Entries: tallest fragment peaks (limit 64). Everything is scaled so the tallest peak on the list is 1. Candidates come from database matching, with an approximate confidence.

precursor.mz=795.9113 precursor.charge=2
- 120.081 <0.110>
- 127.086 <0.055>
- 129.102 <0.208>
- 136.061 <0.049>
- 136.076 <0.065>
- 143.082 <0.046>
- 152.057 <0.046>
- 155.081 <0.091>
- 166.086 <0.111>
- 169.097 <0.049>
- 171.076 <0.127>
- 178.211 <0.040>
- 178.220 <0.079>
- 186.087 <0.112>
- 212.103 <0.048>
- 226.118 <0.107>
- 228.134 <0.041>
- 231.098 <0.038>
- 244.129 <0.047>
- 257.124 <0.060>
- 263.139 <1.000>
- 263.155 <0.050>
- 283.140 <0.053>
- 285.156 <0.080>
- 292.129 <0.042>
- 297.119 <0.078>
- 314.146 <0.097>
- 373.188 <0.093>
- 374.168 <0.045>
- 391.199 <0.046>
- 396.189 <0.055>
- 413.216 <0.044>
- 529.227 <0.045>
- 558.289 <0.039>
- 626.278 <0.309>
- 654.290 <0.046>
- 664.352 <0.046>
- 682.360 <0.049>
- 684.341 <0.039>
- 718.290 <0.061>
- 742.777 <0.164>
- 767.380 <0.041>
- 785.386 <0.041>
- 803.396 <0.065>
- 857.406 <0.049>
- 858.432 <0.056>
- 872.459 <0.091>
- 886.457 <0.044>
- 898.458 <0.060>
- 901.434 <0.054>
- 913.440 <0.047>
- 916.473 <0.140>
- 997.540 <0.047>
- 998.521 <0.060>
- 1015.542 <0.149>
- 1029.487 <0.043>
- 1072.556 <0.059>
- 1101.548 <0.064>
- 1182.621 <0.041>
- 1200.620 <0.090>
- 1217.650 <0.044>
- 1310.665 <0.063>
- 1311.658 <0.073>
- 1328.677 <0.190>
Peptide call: INDKSTGSIVGQQPF
How sure: 99%
Modified residues: none | Monoisotopic mass: 1589.8049 Da | Bond coverage: 9 of 14 | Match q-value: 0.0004 | Protein match: Delta-1-pyrroline-5-carboxylate dehydrogenase, mitochondrial (ALDH4A1, P30038) | Location: 506-520 | Taxon: Homo sapiens | Measured neutral mass: 1589.808 Da | Order not fixed by the main ion series: I1-N2, D3-S5, T6-S8
Ion assignments:
mz,ion
166.086,y1
263.139,y2
391.199,y3
228.134,b2
558.289,b5
803.396,b8
916.473,b9
1015.542,b10
1072.556,b11
1200.620,b12
1328.677,b13
373.188,y3-H2O
374.168,y3-NH3
858.432,y8-NH3
785.386,b8-H2O
898.458,b9-H2O
997.540,b10-H2O
998.521,b10-NH3
1182.621,b12-H2O
1310.665,b13-H2O
1311.658,b13-NH3
186.087,internal GQ
226.118,internal QP
244.129,internal DK
257.124,internal QQ
285.156,internal VGQ
314.146,internal GQQ
413.216,internal VGQQ
120.081,imm(F)

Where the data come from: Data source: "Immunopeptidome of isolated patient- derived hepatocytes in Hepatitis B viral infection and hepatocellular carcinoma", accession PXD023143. The sample was sourced from Homo sapiens. Sample details: extract: HLA-I bound peptides (immunoprecipitation). No protease step here; the peptides were measured undigested. MS2 spectra: HCD, acquired on Orbitrap Fusion Lumos.